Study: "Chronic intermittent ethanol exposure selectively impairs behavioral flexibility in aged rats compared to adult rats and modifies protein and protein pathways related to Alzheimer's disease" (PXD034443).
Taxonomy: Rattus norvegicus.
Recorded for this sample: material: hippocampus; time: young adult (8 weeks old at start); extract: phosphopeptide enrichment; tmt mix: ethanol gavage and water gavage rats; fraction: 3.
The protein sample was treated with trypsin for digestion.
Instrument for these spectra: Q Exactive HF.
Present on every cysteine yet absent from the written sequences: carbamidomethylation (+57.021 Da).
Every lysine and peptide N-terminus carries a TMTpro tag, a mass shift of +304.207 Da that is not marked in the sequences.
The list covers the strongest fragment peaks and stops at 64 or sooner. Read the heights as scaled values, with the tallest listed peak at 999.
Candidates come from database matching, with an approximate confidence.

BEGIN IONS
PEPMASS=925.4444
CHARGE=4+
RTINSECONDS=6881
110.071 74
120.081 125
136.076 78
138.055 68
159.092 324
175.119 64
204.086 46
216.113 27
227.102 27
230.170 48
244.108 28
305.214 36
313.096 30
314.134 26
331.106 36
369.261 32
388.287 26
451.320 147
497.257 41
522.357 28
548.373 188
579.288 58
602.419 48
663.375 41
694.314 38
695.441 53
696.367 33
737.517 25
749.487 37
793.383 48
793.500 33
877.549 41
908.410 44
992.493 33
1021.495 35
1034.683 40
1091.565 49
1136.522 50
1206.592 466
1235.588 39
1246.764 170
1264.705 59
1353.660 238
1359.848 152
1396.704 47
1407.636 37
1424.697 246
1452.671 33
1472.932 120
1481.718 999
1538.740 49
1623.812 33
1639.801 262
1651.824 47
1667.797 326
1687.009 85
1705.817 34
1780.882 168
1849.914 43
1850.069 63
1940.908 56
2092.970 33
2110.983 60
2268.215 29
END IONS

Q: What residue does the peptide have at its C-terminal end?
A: Arginine, written R.

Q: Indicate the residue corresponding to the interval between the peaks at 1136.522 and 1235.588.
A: Observed 99.066, residue mass 99.068, matched to valine (V).

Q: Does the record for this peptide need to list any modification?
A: Yes. The peptide carries the following: phosphorylation on T10 and phosphorylation on S12.

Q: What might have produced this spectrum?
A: {"KPVTPDLLMT(+79.97)PS(+79.97)DQGDVDLDVDFAADR": "99%"}

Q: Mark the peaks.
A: 175.119 y1; 579.288 y5; 694.314 y6; 793.383 y7; 908.410 y8; 1021.495 y9; 1136.522 y10; 1235.588 y11; 1407.636 y13; 737.517 b1; 369.261 b1^2; 1034.683 b4; 1246.764 b6; 1359.848 b7; 1472.932 b8; 1687.009 b10-98; 120.081 immonium F; 305.214 intact tag